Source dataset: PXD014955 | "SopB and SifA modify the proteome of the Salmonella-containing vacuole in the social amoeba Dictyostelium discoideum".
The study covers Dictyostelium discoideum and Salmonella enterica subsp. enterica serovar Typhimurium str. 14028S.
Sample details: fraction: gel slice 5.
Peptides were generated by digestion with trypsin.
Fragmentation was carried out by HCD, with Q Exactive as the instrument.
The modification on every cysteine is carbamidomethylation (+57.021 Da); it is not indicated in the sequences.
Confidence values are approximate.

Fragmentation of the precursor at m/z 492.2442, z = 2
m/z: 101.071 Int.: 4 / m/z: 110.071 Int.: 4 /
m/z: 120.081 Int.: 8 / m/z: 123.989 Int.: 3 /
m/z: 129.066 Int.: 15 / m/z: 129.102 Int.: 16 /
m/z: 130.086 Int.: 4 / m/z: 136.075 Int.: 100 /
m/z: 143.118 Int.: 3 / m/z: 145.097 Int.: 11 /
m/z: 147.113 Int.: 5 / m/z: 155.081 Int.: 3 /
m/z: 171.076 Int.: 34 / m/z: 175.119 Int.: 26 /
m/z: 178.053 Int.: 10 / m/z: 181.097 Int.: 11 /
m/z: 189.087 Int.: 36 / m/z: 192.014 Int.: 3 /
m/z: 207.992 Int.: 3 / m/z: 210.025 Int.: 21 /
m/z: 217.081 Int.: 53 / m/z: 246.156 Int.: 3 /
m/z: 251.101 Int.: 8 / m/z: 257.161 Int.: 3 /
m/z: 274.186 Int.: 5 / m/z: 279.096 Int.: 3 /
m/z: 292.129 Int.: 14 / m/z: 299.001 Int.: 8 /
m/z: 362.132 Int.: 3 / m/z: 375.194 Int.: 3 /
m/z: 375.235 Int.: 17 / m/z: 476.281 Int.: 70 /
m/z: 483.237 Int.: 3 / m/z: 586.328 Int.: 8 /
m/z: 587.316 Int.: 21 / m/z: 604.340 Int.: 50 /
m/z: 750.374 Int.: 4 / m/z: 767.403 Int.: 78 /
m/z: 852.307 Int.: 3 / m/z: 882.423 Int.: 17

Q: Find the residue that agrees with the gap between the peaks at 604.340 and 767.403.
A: A gap of 163.063 fits tyrosine (Y), residue mass 163.063.

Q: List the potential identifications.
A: {"TDYQTTVR": 0.99}

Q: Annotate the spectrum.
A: 175.119 (y_1) | 274.186 (y_2) | 375.235 (y_3) | 476.281 (y_4) | 604.340 (y_5) | 767.403 (y_6) | 882.423 (y_7) | 217.081 (b_2) | 257.161 (y_2-NH3) | 586.328 (y_5-H2O) | 587.316 (y_5-NH3) | 750.374 (y_6-NH3) | 362.132 (b_3-H2O) | 189.087 (a_2) | 483.237 (precursor-H2O++) | 251.101 (int DY-CO) | 279.096 (int DY) | 292.129 (int YQ) | 101.071 (imm. Q) | 136.075 (imm. Y)

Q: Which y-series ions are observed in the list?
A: y1, y2, y3, y4, y5, y6 and y7.